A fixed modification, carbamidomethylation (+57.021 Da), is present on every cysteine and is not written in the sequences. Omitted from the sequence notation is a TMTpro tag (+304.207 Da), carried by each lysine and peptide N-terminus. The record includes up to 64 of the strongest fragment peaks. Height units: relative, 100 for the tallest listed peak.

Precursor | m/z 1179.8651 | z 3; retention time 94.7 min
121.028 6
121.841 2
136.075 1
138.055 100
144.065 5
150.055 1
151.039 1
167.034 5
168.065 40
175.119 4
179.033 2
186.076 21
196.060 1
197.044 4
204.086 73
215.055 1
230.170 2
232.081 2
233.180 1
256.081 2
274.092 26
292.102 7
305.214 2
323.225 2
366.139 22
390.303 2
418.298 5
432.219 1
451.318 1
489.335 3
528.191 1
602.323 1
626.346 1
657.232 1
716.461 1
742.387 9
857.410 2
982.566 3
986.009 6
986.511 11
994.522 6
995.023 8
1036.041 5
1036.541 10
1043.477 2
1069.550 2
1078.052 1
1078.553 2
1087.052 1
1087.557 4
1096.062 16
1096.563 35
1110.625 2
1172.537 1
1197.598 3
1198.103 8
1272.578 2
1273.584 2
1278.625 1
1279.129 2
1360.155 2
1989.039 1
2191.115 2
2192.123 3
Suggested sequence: LAN(HexNAc3Hex4NeuAc1)LTQGEDQYYLR at M+1 (probable, 90%)
Modifications: an N-glycan of composition HexNAc3Hex4NeuAc1 on N3
Chemical formula: C141[13C]7H235N25[15N]2O71
Calculated mass: 3535.5784 Da
Intensity explained: 82%
Protein match: Clusterin (CLU, P10909)
Location: 372-385
Taxon: Homo sapiens
Stretches of unproven order: N3-L4, T5-Q6, G7-E8, Q10-L13
Fragment matches: 136.075 = immonium Y | 138.055 = HexNAc fragment | 144.065 = HexNAc fragment | 168.065 = HexNAc-2H2O | 175.119 = y_1 | 186.076 = HexNAc-H2O | 204.086 = HexNAc | 274.092 = NeuAc-H2O | 292.102 = NeuAc | 305.214 = whole tag | 366.139 = HexHexNAc | 390.303 = a_1 | 418.298 = b_1 | 489.335 = b_2 | 528.191 = Hex2HexNAc | 657.232 = HexHexNAcNeuAc | 716.461 = b_4 | 742.387 = y_5 | 857.410 = y_6 | 994.522 = Y0^2 | 995.023 = Y0^2 isotope | 1043.477 = y_8 | 1096.062 = Y1^2 | 1096.563 = Y1^2 isotope | 1197.598 = Y2^2 | 1198.103 = Y2^2 isotope | 1272.578 = y_10 | 1273.584 = y_10 isotope | 1278.625 = Y3^2 | 1279.129 = Y3^2 isotope | 2191.115 = Y1 | 2192.123 = Y1 isotope

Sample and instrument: The sample analysed here came from Homo sapiens. Proteins were cut into peptides with trypsin. Instrument: Orbitrap Exploris 480 (fragmentation by HCD).